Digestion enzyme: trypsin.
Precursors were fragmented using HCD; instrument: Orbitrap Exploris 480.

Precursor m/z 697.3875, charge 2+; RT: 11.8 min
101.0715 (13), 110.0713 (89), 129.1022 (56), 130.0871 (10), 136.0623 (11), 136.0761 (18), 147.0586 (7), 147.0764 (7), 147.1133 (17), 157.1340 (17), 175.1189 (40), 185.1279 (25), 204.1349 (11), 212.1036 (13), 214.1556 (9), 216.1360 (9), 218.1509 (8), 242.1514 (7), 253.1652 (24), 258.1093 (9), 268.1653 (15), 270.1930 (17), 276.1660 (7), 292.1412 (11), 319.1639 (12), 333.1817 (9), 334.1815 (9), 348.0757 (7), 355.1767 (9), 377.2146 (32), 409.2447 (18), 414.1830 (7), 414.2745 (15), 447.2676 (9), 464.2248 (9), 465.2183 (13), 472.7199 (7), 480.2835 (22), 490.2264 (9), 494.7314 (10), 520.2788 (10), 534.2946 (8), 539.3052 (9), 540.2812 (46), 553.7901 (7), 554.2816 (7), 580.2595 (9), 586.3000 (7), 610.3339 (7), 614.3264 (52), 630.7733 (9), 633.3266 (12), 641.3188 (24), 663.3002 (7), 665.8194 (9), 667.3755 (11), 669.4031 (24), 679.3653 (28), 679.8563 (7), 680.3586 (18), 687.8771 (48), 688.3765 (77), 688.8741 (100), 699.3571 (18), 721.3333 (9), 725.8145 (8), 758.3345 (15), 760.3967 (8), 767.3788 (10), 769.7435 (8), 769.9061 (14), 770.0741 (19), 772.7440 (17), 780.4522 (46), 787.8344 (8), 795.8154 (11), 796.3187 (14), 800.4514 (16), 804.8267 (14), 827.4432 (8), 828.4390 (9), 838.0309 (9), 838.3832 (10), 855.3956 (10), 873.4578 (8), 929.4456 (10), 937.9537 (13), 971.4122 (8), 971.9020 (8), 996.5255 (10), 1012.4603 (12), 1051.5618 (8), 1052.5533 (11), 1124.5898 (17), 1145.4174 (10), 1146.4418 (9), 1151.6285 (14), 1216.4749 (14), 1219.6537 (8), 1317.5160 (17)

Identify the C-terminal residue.
R = arginine.

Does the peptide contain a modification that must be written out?
Modifications to report: none.

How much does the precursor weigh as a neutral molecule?
Using (m/z − 1.00728) × 2, the mass is 1392.760 Da.

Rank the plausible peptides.
* LRQTDQLNHLR (99%)

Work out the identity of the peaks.
mz,ion
175.1189,y1
539.3052,y4
780.4522,y6
996.5255,y8
1124.5898,y9
270.1930,b2
614.3264,b5
553.7901,b9^2
1219.6537,b10
610.3339,b10^2
554.2816,y9-NH3^2
253.1652,b2-NH3
688.3765,precursor-H2O^2
688.8741,precursor-NH3^2
101.0715,Q immonium
110.0713,H immonium

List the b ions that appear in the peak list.
b2, b5, b9 and b10.

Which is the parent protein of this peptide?
RNA helicase (Amuc_0808, B2UQA6), residues 1009 to 1019.